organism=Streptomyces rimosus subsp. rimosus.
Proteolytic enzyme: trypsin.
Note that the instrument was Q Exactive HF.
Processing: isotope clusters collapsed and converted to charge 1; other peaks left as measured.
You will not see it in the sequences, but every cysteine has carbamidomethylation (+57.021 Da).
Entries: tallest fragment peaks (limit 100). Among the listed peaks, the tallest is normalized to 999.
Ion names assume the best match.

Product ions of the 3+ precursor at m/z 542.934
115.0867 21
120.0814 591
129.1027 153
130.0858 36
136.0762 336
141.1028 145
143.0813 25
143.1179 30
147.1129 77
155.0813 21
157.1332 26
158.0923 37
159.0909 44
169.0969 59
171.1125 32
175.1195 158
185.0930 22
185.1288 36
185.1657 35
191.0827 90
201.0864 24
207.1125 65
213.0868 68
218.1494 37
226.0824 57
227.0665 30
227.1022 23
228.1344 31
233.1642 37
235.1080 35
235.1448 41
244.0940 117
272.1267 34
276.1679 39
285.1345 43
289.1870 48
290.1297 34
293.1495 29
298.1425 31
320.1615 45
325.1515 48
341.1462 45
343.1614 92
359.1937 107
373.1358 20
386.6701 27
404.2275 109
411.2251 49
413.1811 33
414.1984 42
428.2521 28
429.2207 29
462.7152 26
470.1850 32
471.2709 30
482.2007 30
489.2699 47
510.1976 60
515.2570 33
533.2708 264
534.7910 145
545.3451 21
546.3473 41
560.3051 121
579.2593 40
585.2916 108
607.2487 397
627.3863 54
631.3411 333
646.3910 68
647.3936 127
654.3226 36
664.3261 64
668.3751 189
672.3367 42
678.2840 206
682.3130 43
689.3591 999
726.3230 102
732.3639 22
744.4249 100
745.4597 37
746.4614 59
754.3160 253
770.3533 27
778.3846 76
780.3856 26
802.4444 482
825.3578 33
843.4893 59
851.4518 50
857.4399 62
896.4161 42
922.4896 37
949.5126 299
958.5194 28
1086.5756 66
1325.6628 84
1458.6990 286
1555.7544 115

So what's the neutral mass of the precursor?
Computed: 1625.780 Da. Method: (m/z − 1.00728) × 3.

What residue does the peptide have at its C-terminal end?
R (arginine).

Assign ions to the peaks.
* 175.1195 = y1
* 276.1679 = y2
* 404.2275 = y3
* 533.2708 = y4
* 689.3591 = y6
* 802.4444 = y7
* 949.5126 = y8
* 1086.5756 = y9
* 672.3367 = y11++
* 1458.6990 = y12
* 1555.7544 = y13
* 778.3846 = y13++
* 169.0969 = b2
* 678.2840 = b6
* 825.3578 = b7
* 413.1811 = b7++
* 158.0923 = y1-NH3
* 515.2570 = y4-H2O
* 534.7910 = y9-H2O++
* 1325.6628 = y11-H2O
* 141.1028 = a2
* 143.1179 = internal LG-CO
* 171.1125 = internal LG
* 185.0930 = internal PD-CO
* 213.0868 = internal PD
* 244.0940 = internal DQ
* 285.1345 = internal HF
* 341.1462 = internal PDQ
* 373.1358 = internal DQE
* 414.1984 = internal GVEQ
* 510.1976 = internal DQEH
* 607.2487 = internal PDQEH
* 754.3160 = internal PDQEHF
* 120.0814 = imm. F

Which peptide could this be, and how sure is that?
APDQEHFLGVEQTR, probability 0.99